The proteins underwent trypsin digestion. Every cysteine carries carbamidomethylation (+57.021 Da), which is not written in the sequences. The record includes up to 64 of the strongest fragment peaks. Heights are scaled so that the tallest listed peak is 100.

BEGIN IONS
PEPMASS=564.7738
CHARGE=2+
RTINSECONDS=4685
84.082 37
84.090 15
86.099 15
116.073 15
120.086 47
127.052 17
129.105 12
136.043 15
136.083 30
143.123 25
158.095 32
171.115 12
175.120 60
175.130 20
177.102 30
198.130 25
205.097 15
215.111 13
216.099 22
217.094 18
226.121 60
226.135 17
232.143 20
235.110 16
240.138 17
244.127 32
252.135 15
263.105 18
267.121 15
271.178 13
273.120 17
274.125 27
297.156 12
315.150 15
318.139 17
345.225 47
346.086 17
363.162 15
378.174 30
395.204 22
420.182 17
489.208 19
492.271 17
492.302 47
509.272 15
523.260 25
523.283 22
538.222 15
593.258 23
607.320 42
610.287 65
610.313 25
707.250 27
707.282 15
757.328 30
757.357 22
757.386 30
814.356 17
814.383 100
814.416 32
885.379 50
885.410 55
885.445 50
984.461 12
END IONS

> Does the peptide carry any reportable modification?
No modifications to list.

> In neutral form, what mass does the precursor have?
Applying (m/z − 1.00728) × 2 yields 1127.533 Da.

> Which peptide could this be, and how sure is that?
GSVAGFSGAYGR, 99%

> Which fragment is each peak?
b2-H2O = 127.052 | y1-NH3 = 158.095 | y1 = 175.120 | y2-NH3 = 215.111 | int SGA = 216.099 | b3-H2O = 226.121 | y2 = 232.143 | b3 = 244.127 | b4-H2O = 297.156 | int AGFS = 363.162 | y3-NH3 = 378.174 | y3 = 395.204 | y5 = 523.260 | y6-NH3 = 593.258 | y6 = 610.287 | y7 = 757.357 | y8 = 814.383 | y9 = 885.410

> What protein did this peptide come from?
Large ribosomal subunit protein uL3 (rplC, P56031, Helicobacter pylori), residues 176 to 187.

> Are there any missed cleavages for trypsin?
Zero.